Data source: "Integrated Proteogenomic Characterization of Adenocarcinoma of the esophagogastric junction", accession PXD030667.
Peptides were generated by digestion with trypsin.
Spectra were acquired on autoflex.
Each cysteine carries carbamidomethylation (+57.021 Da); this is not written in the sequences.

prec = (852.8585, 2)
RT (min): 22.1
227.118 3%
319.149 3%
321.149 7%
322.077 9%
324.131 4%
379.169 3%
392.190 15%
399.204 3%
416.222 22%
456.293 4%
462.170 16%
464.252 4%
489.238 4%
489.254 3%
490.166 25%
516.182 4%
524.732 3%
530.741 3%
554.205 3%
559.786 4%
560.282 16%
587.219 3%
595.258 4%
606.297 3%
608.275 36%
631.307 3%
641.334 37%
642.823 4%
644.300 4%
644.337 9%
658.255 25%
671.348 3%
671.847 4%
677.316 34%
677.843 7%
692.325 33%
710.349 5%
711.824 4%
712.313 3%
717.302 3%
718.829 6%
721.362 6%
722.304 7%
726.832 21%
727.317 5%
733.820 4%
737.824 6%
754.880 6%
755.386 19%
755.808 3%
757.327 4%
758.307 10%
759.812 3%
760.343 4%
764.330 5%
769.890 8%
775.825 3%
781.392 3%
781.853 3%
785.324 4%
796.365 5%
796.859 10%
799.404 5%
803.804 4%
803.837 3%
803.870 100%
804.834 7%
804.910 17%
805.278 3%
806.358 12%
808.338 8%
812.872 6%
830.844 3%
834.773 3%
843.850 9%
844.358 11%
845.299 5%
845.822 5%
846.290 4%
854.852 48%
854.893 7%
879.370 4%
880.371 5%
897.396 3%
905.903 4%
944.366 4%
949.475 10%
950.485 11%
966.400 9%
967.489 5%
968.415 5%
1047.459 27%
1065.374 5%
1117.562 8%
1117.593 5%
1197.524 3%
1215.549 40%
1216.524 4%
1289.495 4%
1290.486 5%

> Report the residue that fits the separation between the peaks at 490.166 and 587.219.
The residue matching the gap of 97.053 is proline (P), residue mass 97.053.

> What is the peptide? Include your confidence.
GPS(+79.97)PAPAPAAS(+79.97)PQPGSR
Confidence: secure, 99%

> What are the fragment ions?
322.08 = b3, 392.19 = b5-H3PO4, 399.20 = y4-NH3, 416.22 = y4, 489.24 = b6-H3PO4, 490.17 = b5, 560.28 = b7-H3PO4, 587.22 = b6, 608.28 = y12^2, 641.33 = y6, 658.26 = b7, 692.33 = y14^2, 710.35 = y7-H3PO4, 726.83 = y15-H3PO4^2, 775.83 = y15^2, 781.39 = y8-H3PO4, 799.40 = b10-H3PO4, 803.87 = precursor-H3PO4^2, 808.34 = y7, 843.85 = precursor-H2O^2, 844.36 = precursor-NH3^2, 879.37 = y8, 897.40 = b10, 949.48 = y10-H3PO4, 950.49 = y10-H3PO4 isotope, 966.40 = b11-H3PO4, 1047.46 = y10, 1117.56 = y12-H3PO4, 1197.52 = y12-H2O, 1215.55 = y12, 1289.50 = b13

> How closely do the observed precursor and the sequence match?
Theoretical m/z = 852.8608, thus error = -2.6 ppm.